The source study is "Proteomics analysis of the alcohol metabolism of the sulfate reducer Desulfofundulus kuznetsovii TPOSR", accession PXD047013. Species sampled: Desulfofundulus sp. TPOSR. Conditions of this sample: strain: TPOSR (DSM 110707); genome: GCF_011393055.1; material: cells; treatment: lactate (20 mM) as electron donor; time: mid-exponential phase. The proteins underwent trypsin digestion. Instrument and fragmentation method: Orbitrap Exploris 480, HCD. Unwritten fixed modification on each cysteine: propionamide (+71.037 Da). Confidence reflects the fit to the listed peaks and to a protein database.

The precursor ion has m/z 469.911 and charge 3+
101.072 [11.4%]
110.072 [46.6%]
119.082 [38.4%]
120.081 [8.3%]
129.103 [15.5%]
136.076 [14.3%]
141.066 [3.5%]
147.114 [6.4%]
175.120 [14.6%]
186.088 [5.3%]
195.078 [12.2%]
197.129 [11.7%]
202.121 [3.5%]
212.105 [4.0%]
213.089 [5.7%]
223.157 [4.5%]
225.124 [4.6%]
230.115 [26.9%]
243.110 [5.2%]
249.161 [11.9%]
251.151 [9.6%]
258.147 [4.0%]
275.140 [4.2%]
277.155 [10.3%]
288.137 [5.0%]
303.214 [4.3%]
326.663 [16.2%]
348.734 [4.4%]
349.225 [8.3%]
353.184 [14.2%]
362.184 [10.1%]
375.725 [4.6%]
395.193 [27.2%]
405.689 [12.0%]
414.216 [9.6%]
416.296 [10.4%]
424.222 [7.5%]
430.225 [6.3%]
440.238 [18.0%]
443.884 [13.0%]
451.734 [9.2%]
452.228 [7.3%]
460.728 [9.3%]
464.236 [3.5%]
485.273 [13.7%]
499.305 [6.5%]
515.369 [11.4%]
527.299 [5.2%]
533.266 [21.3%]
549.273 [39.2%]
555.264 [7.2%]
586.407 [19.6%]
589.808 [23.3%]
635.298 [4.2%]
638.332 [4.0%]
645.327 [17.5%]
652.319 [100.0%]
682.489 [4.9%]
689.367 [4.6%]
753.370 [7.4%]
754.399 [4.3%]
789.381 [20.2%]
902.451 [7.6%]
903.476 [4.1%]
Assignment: TQIYLHPDQHR, probability 99%
PTMs: none | Calculated monoisotopic mass: 1406.7055 Da | Share of listed intensity explained: 55% | Backbone bonds with an ion: 8 of 10 | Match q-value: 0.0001 | Protein: Ribbon-helix-helix protein, copG family (SAMN02745219_02162, A0A1M6I021) | Position in protein: 4-14 | Precursor neutral mass: 1406.711 Da | Order not fixed by the main ion series: T1-Q2, Q9-H10
Ions assigned: 175.120 [y1] | 440.238 [y3] | 555.264 [y4] | 652.319 [y5] | 326.663 [y5^2] | 789.381 [y6] | 395.193 [y6^2] | 451.734 [y7^2] | 533.266 [y8^2] | 589.808 [y9^2] | 230.115 [b2] | 635.298 [y5-NH3] | 645.327 [y10-NH3^2] | 212.105 [b2-H2O] | 213.089 [b2-NH3] | 202.121 [a2] | 464.236 [precursor-NH3^3] | 223.157 [int(LH-CO)] | 249.161 [int(IY-CO)] | 251.151 [int(LH)] | 277.155 [int(IY)] | 414.216 [int(YLH)] | 527.299 [int(IYLH)] | 101.072 [immonium Q] | 110.072 [immonium H] | 136.076 [immonium Y]